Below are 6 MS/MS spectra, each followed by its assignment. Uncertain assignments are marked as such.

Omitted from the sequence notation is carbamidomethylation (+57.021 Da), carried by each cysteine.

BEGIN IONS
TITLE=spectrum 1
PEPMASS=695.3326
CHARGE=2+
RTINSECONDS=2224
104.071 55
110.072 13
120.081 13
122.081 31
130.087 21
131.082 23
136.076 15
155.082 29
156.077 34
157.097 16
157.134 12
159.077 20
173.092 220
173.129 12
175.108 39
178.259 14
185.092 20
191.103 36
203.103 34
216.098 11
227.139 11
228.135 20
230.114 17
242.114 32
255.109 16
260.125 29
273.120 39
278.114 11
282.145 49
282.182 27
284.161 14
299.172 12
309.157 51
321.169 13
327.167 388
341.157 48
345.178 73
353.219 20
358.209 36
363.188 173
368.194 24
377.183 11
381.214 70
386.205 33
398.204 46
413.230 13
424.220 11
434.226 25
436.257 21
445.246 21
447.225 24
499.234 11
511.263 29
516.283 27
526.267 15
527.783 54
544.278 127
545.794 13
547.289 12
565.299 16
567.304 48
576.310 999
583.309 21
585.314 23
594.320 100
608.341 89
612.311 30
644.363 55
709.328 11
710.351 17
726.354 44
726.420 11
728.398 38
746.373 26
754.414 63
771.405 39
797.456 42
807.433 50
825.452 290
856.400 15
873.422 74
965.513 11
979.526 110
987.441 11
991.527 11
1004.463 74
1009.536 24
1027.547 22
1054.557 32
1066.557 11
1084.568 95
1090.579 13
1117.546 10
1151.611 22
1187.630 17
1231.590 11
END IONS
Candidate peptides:
1. SAGGLMFNTGIGQH - 0.90
Fragment assignments:
m/z 110.072: H immonium
m/z 120.081: F immonium
m/z 131.082: a2
m/z 156.077: y1
m/z 159.077: b2
m/z 216.098: b3
m/z 255.109: b4-H2O
m/z 273.120: b4
m/z 341.157: y3
m/z 358.209: a5
m/z 368.194: b5-H2O
m/z 386.205: b5
m/z 499.234: b6-H2O
m/z 511.263: y5
m/z 612.311: y6
m/z 709.328: y7-NH3
m/z 726.354: y7
m/z 856.400: y8-NH3
m/z 873.422: y8
m/z 987.441: y9-NH3
m/z 1004.463: y9
m/z 1117.546: y10
m/z 1231.590: y12

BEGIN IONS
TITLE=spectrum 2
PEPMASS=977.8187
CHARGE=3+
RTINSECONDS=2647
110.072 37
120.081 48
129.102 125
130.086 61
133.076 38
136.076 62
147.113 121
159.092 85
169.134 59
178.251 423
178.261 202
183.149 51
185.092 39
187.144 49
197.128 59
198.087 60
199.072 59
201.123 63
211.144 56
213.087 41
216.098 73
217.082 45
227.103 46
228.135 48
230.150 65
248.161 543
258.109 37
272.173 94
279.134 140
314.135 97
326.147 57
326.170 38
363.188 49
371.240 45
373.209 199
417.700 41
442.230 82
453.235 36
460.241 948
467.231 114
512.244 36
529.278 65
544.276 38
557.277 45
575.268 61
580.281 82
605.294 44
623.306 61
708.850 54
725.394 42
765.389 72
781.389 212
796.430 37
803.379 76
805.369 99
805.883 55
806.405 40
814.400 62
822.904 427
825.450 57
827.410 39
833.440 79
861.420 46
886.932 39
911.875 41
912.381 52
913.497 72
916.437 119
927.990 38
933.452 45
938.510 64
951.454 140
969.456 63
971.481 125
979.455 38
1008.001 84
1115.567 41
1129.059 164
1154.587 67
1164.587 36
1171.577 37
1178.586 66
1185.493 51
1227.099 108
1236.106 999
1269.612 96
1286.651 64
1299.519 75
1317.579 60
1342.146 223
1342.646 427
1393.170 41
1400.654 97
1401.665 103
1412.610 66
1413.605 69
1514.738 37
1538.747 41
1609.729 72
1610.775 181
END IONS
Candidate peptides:
1. ERRDNYVPEVSALDQEIIEVDPDTK picked at isotope +1 - 0.98
Fragment assignments:
m/z 129.102: y1-H2O
m/z 130.086: y1-NH3
m/z 136.076: Y immonium
m/z 147.113: y1
m/z 169.134: VP-CO internal
m/z 185.092: DP-CO internal
m/z 197.128: VP internal
m/z 199.072: DT-H2O internal
m/z 213.087: DP internal
m/z 217.082: DT internal
m/z 227.103: PE internal
m/z 230.150: y2-H2O
m/z 248.161: y2
m/z 258.109: QE internal
m/z 279.134: y5-H2O^2
m/z 314.135: PDT internal
m/z 326.170: VPE internal
m/z 363.188: y3
m/z 417.700: b6^2
m/z 442.230: y4-H2O
m/z 460.241: y4
m/z 467.231: b7^2
m/z 557.277: b4
m/z 575.268: y5
m/z 580.281: b9^2
m/z 708.850: b12^2
m/z 765.389: b13^2
m/z 803.379: y7
m/z 822.904: b14^2
m/z 886.932: b15^2
m/z 916.437: b7-NH3
m/z 933.452: b7
m/z 951.454: b16^2
m/z 971.481: precursor-H2O^3
m/z 1008.001: b17^2
m/z 1129.059: b19^2
m/z 1178.586: b20^2
m/z 1227.099: b21-H2O^2
m/z 1236.106: b21^2
m/z 1269.612: y11-NH3
m/z 1286.651: y11
m/z 1342.146: b23^2
m/z 1342.646: b23^2 isotope
m/z 1401.665: y12

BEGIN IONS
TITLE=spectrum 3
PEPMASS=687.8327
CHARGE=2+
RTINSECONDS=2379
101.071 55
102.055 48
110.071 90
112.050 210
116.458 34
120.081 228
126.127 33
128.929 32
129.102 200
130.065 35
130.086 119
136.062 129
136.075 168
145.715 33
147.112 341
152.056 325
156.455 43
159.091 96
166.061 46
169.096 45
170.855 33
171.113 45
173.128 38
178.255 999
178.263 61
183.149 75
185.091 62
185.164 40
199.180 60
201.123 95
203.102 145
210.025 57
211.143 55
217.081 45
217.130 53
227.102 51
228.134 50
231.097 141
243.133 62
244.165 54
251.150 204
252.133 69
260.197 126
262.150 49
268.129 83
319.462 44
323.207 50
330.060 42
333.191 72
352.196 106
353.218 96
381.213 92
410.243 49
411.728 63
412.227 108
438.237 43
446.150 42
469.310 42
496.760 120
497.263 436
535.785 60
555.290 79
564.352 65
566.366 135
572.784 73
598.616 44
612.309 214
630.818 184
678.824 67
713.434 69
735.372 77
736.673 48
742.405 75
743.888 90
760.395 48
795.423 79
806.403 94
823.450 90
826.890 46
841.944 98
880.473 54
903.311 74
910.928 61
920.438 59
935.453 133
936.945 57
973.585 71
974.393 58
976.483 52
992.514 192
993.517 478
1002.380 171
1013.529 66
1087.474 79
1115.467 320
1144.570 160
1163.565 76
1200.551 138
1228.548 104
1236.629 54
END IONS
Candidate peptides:
1. TEMENEFVLIK + a sodium ion in place of a proton (+21.982 Da) (site open) - 0.90
Fragment assignments:
m/z 102.055: E immonium
m/z 120.081: F immonium
m/z 129.102: y1-H2O
m/z 130.086: y1-NH3
m/z 147.112: y1
m/z 203.102: a2
m/z 231.097: b2
m/z 260.197: y2
m/z 572.784: y9^2
m/z 678.824: precursor-H2O^2
m/z 903.311: b7
m/z 974.393: a8
m/z 1002.380: b8
m/z 1013.529: y8
m/z 1087.474: a9
m/z 1115.467: b9
m/z 1144.570: y9
m/z 1200.551: a10
m/z 1228.548: b10

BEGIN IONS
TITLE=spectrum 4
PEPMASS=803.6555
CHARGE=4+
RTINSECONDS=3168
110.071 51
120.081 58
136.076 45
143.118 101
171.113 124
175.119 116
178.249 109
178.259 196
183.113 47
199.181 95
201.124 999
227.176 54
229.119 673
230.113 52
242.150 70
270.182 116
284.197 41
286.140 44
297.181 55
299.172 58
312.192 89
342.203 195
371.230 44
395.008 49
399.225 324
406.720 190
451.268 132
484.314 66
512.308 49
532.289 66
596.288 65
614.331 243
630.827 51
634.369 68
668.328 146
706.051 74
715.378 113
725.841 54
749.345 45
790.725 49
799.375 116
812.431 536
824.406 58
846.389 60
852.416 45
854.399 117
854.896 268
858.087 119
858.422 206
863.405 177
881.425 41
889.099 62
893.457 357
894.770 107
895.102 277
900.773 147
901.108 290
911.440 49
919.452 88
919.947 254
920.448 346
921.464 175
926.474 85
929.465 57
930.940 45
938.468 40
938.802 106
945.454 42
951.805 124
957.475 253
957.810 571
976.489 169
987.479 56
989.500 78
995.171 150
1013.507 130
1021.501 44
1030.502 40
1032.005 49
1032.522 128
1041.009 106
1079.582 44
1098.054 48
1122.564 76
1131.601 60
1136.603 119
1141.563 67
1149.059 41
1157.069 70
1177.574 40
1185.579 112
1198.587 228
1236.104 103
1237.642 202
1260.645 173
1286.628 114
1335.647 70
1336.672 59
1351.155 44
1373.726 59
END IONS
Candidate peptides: no peptide assigned

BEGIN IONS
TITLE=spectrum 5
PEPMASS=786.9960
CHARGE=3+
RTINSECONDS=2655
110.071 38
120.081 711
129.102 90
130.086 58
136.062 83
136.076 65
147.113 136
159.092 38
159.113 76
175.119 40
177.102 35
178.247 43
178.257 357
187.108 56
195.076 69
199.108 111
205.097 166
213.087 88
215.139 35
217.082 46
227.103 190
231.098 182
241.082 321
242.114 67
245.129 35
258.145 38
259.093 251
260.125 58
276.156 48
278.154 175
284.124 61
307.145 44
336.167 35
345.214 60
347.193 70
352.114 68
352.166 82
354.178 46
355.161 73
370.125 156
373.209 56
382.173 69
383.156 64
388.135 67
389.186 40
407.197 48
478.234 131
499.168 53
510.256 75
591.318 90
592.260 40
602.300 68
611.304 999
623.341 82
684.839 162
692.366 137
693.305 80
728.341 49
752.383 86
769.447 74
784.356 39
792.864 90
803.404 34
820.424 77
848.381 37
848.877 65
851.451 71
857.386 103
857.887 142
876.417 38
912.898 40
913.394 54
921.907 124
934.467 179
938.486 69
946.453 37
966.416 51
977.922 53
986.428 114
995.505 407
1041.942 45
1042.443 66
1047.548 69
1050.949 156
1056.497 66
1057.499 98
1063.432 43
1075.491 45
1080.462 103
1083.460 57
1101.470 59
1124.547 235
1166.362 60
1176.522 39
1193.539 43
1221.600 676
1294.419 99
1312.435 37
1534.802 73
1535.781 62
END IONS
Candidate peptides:
1. EEEEEEEEEQLNQTLAEMK + a sodium ion in place of a proton (+21.982 Da) (site open) - 0.90
Fragment assignments:
m/z 129.102: y1-H2O
m/z 130.086: y1-NH3
m/z 147.113: y1
m/z 231.098: a2
m/z 241.082: b2-H2O
m/z 259.093: b2
m/z 278.154: y2
m/z 370.125: b3-H2O
m/z 388.135: b3
m/z 389.186: y3-H2O
m/z 407.197: y3
m/z 478.234: y4
m/z 499.168: b4-H2O
m/z 591.318: y5
m/z 692.366: y6
m/z 728.341: y12^2
m/z 784.356: y13-NH3^2
m/z 792.864: y13^2
m/z 803.404: y7-NH3
m/z 820.424: y7
m/z 848.381: y14-H2O^2
m/z 848.877: y14-NH3^2
m/z 857.386: y14^2
m/z 857.887: y14^2 isotope
m/z 912.898: y15-H2O^2
m/z 913.394: y15-NH3^2
m/z 921.907: y15^2
m/z 934.467: y8
m/z 977.922: y16-NH3^2
m/z 986.428: y16^2
m/z 1041.942: y17-H2O^2
m/z 1042.443: y17-NH3^2
m/z 1047.548: y9
m/z 1050.949: y17^2
m/z 1166.362: b9-H2O
m/z 1294.419: b10-H2O
m/z 1312.435: b10

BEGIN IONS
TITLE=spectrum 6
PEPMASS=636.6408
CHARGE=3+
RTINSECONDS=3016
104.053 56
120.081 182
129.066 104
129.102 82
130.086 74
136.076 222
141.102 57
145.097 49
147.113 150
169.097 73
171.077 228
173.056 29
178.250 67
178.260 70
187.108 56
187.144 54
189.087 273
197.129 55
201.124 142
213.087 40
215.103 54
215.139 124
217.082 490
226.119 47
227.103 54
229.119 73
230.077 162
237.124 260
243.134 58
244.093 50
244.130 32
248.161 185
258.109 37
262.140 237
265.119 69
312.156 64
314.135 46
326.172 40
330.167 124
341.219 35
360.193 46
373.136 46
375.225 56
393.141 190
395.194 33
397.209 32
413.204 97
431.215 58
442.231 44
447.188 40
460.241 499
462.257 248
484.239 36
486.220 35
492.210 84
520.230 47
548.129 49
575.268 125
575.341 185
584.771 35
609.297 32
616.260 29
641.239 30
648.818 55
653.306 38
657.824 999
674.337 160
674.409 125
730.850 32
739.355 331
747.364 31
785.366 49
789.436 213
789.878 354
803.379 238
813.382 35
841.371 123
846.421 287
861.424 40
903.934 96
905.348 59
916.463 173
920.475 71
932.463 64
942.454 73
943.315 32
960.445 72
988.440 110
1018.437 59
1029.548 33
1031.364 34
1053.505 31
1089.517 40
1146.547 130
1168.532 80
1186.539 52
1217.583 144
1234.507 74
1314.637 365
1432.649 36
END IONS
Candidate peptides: no confident match

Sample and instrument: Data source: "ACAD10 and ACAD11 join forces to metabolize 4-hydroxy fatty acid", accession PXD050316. The material is from Homo sapiens. HA/SBP-tagged ACAD10 affinity-purified from HepG2 lysate with anti-HA or streptavidin beads; S-Trap digestion with trypsin/LysC; nano-LC reversed-phase C18 gradient; Orbitrap Fusion Lumos DDA with HCD, Orbitrap MS1/MS2; Proteome Discoverer Sequest search. Sample details: material: cell lysate affinity pull-down; extract: anti-HA pull-down. Protease used: trypsin. Instrument used: Orbitrap Fusion Lumos. Fragmentation used: HCD.